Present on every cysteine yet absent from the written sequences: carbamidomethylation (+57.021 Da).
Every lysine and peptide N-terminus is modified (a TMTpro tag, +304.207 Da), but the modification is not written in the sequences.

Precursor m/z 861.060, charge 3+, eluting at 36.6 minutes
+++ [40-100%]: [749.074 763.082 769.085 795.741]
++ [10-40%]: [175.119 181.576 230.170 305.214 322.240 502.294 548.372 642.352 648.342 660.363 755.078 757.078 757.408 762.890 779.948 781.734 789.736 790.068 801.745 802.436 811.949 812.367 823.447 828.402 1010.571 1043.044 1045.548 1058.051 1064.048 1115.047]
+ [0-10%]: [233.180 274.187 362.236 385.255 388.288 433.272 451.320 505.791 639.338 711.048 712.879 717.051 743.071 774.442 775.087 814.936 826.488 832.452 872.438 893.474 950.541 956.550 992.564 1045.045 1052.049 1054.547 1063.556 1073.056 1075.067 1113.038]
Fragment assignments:
175.119 y1+
305.214 whole tag
362.236 b1+
385.255 y3+
433.272 b2+
502.294 b3-H3PO4+
505.791 y9++
823.447 y15-H3PO4++
826.488 y7+
828.402 parent-H3PO4+++
872.438 y15++
992.564 y9-H2O+
1010.571 y9+
Peptide candidates: {"GAS[Phospho]AS[Phospho]PQGRQS[Phospho]PSPSTRPIR": "65%"}
Measured neutral mass: 2580.158 Da

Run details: The specimen is from Mus musculus. The sample: material: bone marrow-derived macrophages. The proteins underwent trypsin digestion. Fragmentation by HCD; spectra measured on Orbitrap Eclipse.